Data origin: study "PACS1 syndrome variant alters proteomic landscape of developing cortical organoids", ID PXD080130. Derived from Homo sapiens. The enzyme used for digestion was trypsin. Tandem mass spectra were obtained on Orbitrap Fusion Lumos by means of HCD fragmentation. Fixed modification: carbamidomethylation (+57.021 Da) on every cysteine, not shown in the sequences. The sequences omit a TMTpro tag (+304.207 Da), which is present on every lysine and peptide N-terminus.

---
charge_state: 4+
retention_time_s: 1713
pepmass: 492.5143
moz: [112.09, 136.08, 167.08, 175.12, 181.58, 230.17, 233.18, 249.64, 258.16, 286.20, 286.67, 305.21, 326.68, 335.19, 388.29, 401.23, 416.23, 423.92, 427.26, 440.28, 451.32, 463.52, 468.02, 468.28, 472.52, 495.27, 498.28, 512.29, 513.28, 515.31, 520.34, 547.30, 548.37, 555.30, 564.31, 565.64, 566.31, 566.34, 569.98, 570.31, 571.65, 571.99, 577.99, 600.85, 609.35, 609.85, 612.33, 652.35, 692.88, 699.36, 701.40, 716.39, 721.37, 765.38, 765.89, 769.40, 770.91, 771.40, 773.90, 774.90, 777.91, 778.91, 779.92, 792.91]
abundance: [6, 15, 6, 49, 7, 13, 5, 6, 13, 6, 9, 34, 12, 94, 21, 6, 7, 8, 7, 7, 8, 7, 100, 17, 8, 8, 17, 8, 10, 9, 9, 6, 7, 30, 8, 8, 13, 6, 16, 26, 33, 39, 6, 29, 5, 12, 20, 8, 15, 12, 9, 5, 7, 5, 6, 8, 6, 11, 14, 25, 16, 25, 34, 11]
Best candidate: YSGSKS[Phospho]PGPSRR
How sure: 99%
Also possible: nothing close
PTMs: phosphorylation on S6 | Elemental formula: C69[13C]14H138N21[15N]4O27P | Calculated mass: 1966.0283 Da | Mass error: -0.1 ppm | Backbone bonds with an ion: 8 of 11 | From protein: Serine/threonine-protein kinase DCLK2 (DCLK2, Q8N568) | Location: 303-314 | Species: Homo sapiens | Precursor neutral mass: 1966.028 Da | Stretches of unproven order: S2-G3, P9-R11
Interpreted peaks: 112.09 imm(R-NH3), 136.08 imm(Y), 175.12 y1, 249.64 y4-NH3++, 258.16 y4++, 286.67 y5++, 305.21 whole tag, 326.68 y6-NH3++, 335.19 y6++, 401.23 y3-NH3, 440.28 a1, 468.02 prec-H3PO4++++, 468.28 b1, 495.27 int(PGPSR), 498.28 y4-NH3, 515.31 y4, 520.34 int(SK), 566.34 b5++, 600.85 b6-H3PO4++, 612.33 b3, 652.35 y6-NH3, 699.36 b4, 701.40 y11-H3PO4++